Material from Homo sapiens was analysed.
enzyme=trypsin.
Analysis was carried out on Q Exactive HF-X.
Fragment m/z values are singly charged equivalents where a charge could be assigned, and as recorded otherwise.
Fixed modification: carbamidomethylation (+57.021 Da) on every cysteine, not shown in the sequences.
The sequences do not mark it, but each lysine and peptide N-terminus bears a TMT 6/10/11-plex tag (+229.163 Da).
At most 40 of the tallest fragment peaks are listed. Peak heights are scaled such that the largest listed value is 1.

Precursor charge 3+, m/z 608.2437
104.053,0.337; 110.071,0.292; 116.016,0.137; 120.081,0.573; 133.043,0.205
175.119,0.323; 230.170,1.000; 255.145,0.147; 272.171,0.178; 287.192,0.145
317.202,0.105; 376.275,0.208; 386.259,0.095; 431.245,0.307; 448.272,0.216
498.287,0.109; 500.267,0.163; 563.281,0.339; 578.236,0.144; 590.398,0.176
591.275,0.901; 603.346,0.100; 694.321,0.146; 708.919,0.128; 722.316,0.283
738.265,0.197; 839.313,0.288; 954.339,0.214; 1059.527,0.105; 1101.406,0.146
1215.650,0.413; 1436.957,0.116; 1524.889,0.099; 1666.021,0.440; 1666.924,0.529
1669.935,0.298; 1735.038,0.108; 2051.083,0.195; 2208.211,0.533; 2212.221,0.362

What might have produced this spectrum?
#1 SNCMFDTCNCER (almost certain, 99%)

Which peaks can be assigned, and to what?
intact tag = 230.17, b3 = 591.28, Imm-F = 120.08, a3 = 563.28, Imm-M = 104.05, y1 = 175.12, b2 = 431.25, y6 = 839.31, b4 = 722.32, y7 = 954.34, Imm-C(cam) = 133.04, y5 = 738.27, a4 = 694.32, y8 = 1101.41, y4 = 578.24, b1 = 317.20